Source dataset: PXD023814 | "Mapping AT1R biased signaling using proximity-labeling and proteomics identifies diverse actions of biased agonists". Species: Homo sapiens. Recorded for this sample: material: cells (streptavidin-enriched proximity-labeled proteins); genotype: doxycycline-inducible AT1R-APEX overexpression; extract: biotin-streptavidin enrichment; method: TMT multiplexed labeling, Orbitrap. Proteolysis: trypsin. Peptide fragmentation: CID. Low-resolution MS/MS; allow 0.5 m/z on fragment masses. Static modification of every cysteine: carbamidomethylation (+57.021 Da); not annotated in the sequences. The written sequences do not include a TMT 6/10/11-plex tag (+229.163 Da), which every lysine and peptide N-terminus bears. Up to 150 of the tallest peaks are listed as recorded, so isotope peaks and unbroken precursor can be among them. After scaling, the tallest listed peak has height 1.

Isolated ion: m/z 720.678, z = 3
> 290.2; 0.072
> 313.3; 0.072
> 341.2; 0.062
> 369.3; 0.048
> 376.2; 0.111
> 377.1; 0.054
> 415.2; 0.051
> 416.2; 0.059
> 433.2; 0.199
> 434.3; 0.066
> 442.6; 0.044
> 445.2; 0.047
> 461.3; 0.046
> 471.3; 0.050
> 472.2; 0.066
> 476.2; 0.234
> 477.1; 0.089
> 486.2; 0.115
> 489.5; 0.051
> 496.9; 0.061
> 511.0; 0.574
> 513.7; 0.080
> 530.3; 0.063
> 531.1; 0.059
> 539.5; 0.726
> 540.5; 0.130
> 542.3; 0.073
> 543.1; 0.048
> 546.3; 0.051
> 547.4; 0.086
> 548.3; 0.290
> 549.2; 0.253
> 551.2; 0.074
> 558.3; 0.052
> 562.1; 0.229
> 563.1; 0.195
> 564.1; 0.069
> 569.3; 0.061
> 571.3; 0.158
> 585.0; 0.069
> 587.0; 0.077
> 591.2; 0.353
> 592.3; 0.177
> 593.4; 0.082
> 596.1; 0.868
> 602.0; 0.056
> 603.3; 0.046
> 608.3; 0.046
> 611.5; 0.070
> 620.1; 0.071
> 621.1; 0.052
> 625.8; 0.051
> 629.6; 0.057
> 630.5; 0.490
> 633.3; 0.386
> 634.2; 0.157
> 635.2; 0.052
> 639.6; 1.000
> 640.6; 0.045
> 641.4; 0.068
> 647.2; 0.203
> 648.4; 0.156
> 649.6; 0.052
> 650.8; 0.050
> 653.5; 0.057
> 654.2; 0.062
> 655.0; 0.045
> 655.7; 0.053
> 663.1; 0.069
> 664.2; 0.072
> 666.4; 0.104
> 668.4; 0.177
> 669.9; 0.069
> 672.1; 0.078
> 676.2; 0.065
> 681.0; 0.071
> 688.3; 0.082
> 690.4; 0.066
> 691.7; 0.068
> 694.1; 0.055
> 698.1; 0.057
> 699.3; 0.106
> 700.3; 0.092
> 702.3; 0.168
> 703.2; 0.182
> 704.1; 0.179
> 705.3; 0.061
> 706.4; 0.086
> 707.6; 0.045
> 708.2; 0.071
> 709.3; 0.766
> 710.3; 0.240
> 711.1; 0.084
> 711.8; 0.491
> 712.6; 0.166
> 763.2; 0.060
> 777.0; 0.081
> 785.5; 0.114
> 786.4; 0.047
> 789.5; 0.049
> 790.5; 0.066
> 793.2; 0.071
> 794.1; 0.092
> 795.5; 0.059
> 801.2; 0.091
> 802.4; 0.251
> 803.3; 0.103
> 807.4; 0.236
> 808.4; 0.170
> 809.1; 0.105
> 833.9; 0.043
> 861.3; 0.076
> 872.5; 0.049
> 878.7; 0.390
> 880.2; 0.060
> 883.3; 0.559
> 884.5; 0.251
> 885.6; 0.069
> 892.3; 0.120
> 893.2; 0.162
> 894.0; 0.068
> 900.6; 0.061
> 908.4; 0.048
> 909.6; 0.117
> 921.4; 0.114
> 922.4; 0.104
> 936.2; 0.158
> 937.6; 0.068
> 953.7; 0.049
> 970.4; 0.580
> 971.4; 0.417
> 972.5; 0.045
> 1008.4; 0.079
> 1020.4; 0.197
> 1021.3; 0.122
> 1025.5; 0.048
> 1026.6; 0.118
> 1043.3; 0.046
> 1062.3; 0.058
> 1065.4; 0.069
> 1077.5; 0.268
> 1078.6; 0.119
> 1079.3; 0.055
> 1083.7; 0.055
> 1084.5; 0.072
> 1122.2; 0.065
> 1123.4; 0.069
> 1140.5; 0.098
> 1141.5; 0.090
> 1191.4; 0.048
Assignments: 445.2 is b2; 476.2 is y3; 477.1 is y3 13C; 539.5 is b8^2; 546.3 is b3; 591.2 is y4; 592.3 is y4 13C; 596.1 is b9^2; 630.5 is b10-18^2; 639.6 is b10^2; 709.3 is b4; 710.3 is b4 13C; 711.8 is b11-18^2; 785.5 is b12^2; 883.3 is y6; 884.5 is y6 13C; 921.4 is b6; 936.2 is b14^2; 970.4 is y7; 971.4 is y7 13C; 1077.5 is b8; 1078.6 is b8 13C; 1140.5 is y9
Peptide candidates:
1. SQTYPDVGLSYEDWDR (prob. 0.99)
Molecular formula: C93[13C]4H139N22[15N]O33; Calculated monoisotopic mass: 2159.0010 Da; Intensity explained: 40%; From protein: Glutamate receptor-interacting protein 1 (GRIP1, Q9Y3R0); Stretches of unproven order: S1-Q2, P5-D6, Y11-E12, D15-R16